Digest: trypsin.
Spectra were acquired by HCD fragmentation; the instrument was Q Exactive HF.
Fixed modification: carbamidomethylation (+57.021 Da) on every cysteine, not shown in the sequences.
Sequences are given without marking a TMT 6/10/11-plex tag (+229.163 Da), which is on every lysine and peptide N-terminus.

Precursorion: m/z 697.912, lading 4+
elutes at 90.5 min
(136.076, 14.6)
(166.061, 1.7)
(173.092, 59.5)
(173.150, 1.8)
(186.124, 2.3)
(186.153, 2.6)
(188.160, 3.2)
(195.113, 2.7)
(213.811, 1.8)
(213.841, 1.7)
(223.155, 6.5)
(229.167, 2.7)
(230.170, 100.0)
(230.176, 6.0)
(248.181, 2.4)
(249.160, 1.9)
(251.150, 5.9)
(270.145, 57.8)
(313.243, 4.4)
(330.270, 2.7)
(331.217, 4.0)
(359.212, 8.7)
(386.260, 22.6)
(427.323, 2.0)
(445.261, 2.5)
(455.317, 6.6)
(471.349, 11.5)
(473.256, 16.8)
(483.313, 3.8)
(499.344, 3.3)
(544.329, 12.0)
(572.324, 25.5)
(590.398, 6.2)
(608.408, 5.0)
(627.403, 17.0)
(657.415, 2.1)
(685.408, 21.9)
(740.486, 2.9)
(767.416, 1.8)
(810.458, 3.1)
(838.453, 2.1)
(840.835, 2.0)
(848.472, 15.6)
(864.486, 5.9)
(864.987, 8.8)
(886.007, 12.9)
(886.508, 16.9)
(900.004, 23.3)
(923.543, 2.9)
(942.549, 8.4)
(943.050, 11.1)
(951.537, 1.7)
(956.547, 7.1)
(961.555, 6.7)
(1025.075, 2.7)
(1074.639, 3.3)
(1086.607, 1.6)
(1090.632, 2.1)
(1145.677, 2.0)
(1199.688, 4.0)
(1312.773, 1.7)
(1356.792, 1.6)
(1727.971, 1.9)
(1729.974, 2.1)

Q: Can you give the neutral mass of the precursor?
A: Result 2787.619 Da; calc: (m/z − 1.00728) × 4.

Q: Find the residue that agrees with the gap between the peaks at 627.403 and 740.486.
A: Here the gap is 113.083, a match for leucine or isoleucine (L/I) with its residue mass of 113.084.

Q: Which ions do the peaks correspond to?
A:
  230.170 tag ion
  173.092 y2
  270.145 y3
  572.324 b3
  900.004 b15++
  685.408 b4
  627.403 y4
  473.256 b2
  848.472 b5
  136.076 Y immonium
  544.329 a3
  471.349 int. LK
  864.987 b14++ M+1
  359.212 b1
  956.547 b16++
  961.555 b6
  455.317 int. KP
  223.155 int. IH-CO
  251.150 int. IH
  864.486 b14++
  608.408 int. HLK
  331.217 a1
  1199.688 b9-NH3
  1074.639 b7
  740.486 y5
  195.113 int. PP
  1025.075 b17++
  445.261 a2
  657.415 a4
  1145.677 b8
  427.323 int. KP-CO
  1727.971 b14

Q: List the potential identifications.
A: ENVIYILAARPNSGAIHLKPPG
Confidence: 0.99

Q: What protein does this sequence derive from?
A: PHD finger protein 24 (Phf24, Q80TL4), residues 379 to 400.